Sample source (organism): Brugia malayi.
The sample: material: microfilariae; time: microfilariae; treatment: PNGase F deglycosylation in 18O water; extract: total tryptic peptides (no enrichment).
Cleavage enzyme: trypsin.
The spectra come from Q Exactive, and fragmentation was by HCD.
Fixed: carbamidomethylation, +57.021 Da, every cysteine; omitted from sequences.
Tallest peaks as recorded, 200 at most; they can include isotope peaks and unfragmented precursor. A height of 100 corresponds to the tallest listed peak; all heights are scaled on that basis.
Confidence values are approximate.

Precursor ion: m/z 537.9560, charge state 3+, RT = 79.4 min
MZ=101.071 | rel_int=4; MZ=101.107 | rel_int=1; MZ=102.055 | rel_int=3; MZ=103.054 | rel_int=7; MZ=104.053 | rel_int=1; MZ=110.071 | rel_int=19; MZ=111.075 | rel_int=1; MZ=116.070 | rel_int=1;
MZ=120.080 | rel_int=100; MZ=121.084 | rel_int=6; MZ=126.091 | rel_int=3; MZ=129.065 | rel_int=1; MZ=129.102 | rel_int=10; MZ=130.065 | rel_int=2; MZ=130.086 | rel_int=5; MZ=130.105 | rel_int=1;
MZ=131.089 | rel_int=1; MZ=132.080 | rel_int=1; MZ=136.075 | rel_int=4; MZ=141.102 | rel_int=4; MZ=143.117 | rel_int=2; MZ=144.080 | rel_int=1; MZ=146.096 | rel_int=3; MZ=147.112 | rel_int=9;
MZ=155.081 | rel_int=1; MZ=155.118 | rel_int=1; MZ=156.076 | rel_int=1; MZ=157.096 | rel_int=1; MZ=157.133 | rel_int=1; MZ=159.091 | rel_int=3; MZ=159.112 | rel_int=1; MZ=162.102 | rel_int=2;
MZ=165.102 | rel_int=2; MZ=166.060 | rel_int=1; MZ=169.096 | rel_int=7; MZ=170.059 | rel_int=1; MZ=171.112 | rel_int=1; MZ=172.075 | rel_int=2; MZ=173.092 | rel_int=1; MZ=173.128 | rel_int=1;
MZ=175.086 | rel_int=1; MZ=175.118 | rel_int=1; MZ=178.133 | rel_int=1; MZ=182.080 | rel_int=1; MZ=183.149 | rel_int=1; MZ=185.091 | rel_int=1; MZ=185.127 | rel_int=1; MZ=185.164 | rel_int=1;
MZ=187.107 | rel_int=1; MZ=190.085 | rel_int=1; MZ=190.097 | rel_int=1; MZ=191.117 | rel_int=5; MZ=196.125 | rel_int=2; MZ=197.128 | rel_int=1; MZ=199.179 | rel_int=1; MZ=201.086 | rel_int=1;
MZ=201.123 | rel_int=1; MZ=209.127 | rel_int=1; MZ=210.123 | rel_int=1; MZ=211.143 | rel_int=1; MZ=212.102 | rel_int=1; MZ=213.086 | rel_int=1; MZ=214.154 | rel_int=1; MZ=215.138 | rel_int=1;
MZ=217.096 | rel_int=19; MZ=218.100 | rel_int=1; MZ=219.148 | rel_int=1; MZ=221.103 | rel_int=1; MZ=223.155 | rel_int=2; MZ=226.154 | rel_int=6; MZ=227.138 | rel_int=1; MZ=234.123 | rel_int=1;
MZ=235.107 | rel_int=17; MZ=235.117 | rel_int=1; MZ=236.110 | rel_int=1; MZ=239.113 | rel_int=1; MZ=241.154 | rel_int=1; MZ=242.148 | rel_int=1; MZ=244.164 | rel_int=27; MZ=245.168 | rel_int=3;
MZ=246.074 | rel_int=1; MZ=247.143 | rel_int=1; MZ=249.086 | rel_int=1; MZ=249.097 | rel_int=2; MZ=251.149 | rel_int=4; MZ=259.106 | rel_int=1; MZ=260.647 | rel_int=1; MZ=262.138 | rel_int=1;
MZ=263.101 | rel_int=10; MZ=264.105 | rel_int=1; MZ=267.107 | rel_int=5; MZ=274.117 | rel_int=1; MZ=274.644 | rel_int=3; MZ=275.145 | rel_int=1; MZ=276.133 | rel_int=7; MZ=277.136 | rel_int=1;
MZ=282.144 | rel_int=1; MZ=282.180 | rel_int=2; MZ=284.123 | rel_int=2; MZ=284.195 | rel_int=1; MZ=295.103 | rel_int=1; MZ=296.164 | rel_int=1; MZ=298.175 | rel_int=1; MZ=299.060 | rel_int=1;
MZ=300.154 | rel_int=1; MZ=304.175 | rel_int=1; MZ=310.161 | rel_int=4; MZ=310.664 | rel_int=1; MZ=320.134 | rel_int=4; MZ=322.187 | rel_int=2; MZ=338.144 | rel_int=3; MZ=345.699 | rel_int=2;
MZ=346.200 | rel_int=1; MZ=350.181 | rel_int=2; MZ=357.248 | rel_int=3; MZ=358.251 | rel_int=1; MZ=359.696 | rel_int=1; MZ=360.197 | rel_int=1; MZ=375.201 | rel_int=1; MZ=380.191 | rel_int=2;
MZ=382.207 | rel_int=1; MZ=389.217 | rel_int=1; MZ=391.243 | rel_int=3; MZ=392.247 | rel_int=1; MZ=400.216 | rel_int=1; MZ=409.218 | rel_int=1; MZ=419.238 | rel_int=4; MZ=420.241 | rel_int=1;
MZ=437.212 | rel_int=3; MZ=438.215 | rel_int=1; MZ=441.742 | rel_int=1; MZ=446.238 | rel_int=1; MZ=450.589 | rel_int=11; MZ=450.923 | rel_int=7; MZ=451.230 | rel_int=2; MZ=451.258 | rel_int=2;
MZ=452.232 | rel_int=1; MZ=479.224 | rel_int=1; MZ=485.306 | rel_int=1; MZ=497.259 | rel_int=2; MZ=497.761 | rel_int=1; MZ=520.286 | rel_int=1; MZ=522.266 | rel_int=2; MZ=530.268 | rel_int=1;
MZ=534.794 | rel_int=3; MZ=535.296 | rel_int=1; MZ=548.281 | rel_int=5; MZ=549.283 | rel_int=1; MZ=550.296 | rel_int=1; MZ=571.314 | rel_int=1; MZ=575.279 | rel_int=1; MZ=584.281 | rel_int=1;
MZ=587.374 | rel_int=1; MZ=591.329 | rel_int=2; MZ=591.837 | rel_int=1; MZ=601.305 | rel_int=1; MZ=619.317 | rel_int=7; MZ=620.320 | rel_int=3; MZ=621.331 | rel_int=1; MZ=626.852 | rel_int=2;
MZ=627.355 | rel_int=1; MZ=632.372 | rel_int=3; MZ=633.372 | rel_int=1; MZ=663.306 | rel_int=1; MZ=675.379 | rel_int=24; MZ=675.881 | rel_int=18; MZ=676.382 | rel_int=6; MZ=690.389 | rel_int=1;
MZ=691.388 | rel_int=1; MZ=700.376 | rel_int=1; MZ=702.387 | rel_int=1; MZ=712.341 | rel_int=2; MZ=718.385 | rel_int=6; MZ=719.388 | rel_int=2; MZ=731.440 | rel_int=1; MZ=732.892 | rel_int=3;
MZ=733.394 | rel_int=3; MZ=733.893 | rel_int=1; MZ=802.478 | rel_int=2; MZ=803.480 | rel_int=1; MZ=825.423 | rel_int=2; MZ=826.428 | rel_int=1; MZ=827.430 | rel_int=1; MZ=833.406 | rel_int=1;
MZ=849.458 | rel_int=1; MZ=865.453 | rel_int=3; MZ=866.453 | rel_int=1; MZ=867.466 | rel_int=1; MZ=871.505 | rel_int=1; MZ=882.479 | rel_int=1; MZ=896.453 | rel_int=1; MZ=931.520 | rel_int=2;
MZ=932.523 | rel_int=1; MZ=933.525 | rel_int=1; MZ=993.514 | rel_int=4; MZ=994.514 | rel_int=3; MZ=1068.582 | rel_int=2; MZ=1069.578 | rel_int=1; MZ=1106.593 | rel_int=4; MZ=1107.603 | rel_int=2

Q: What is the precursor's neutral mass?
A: Subtract 1.00728 from the m/z and multiply the result by 3: 1610.846 Da.

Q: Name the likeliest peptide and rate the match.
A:
1. FDPALHEAVFQIPK, probability 99%

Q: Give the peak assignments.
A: Imm-Q (101.071); Imm-K (101.107); Imm-E (102.055); Imm-H (110.071); Imm-H M+1 (111.075); Imm-F (120.080); Imm-F M+1 (121.084); y1-H2O (129.102); y1-NH3 (130.086); y1-H2O M+1 (130.105); y1-NH3 M+1 (131.089); internal PA-CO (141.102); internal AV-CO (143.117); y1 (147.112); internal AL-CO (157.133); internal PA (169.096); internal AV (171.112); internal EA-CO (173.092); internal IP-CO (183.149); internal DP-CO (185.091); internal AL (185.127); internal EA (201.086); internal IP (211.143); internal DP (213.086); internal QI-CO (214.154); internal VF-CO (219.148); internal LH-CO (223.155); y2-H2O (226.154); y2-NH3 (227.138); a2 (235.107); a2 M+1 (236.110); internal HE-CO (239.113); internal QI (242.148); y2 (244.164); y2 M+1 (245.168); internal VF (247.143); internal HE-H2O (249.097); internal LH (251.149); b2 (263.101); b2 M+1 (264.105); internal HE (267.107); internal FQ (276.133); internal FQ M+1 (277.136); internal EAV-H2O (282.144); internal PAL (282.180); internal DPA (284.123); internal EAV (300.154); internal HEA-H2O (320.134); internal ALH (322.187); internal HEA (338.144); y3 (357.248); y3 M+1 (358.251); internal VFQ (375.201); internal LHE (380.191); internal FQI (389.217); internal PALH (419.238); internal PALH M+1 (420.241); internal HEAV (437.212); internal HEAV M+1 (438.215); internal AVFQ (446.238); y12 3+ (450.589); y12 3+ M+1 (450.923); internal ALHE (451.230); y12 3+ M+2 (451.258); internal ALHE M+1 (452.232); y4 (485.306); y9 2+ (534.794); y9 2+ M+1 (535.296); internal PALHE (548.281); internal PALHE M+1 (549.283); y10 2+ (591.329); internal PALHEA (619.317); internal PALHEA M+1 (620.320); y11 2+ (626.852); y11 2+ M+1 (627.355); y5 (632.372); y5 M+1 (633.372); y12 2+ (675.379); y12 2+ M+1 (675.881); y12 2+ M+2 (676.382); y6 (731.440); y13 2+ (732.892); y13 2+ M+1 (733.394); y13 2+ M+2 (733.893); y7 (802.478); y7 M+1 (803.480); y8 (931.520); y8 M+1 (932.523); y8 M+2 (933.525); y9 (1068.582); y9 M+1 (1069.578)